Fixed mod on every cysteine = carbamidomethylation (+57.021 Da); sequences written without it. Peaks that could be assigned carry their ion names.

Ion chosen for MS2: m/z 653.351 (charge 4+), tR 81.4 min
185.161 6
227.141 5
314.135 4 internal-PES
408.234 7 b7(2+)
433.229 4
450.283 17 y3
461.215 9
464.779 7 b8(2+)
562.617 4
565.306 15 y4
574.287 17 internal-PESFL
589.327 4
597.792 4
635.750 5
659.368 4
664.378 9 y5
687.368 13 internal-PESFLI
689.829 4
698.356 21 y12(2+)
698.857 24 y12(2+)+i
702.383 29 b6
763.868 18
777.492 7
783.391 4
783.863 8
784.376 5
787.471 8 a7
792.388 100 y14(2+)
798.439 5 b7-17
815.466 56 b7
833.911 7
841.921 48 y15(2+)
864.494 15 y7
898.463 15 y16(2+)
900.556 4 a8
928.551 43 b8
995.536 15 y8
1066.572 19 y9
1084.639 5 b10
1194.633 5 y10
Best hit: KLPESFLIVGMSNQAMSLVDFRK
Probability: 0.99
Elemental formula: C117H192N30O33S2; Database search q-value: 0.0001

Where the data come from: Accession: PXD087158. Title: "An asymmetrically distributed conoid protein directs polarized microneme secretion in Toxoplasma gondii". The sample was prepared from Toxoplasma gondii ME49. Sample conditions: extract: streptavidin enrichment of biotinylated proteins, in-gel tryptic digest. The digesting enzyme was trypsin.